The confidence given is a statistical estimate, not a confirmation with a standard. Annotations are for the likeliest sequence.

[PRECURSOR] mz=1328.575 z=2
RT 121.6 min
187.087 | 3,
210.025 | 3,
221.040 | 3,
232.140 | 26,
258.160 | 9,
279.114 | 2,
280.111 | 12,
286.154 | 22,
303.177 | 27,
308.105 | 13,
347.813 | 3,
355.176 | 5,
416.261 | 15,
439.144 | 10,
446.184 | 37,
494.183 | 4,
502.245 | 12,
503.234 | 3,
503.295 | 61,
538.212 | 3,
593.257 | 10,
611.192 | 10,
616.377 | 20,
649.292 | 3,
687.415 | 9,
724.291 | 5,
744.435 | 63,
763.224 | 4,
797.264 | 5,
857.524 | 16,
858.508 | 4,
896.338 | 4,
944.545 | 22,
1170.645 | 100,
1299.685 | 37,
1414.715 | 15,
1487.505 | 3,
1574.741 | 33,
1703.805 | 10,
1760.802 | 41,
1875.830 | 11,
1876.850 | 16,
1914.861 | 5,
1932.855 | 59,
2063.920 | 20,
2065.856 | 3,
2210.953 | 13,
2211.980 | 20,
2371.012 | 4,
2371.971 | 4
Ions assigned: y2 232.140 | y3 303.177 | y4 416.261 | y5 503.295 | y6 616.377 | y7 687.415 | y8 744.435 | y9 857.524 | y10 944.545 | y12 1170.645 | y13 1299.685 | y14 1414.715 | y15 1574.741 | y16 1703.805 | y17 1760.802 | y18 1875.830 | y19 1932.855 | y20 2063.920 | y21 2210.953 | y22 2371.012 | b2 286.154 | b3 446.184 | b4 593.257 | b5 724.291 | b7 896.338 | y19-H2O 1914.861 | a2 258.160 | internal FM 279.114 | internal C[Carbamidomethyl]F-CO 280.111 | internal C[Carbamidomethyl]F 308.105 | internal C[Carbamidomethyl]FM 439.144 | internal WC[Carbamidomethyl]F 494.183
Candidates, best first: {"VWC[Carbamidomethyl]FMGDGEC[Carbamidomethyl]DEPESLGAISLAGR": 0.99}
Formula: C112H170N30O39S3; Calculated mass: 2655.1404 Da; Cleavages seen: 20 of 23; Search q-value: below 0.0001; From protein: Pyruvate dehydrogenase E1 component (aceE, Q59637); Order taken from the database: V1-W2, P13-E14, G23-R24

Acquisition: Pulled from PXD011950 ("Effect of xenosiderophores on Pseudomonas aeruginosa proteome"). organism=Pseudomonas aeruginosa PAO1. Sample conditions: strain: PAO1; material: cell lysate; medium: iron-starvation medium. Digestion was done with trypsin. Instrument of acquisition: Q Exactive.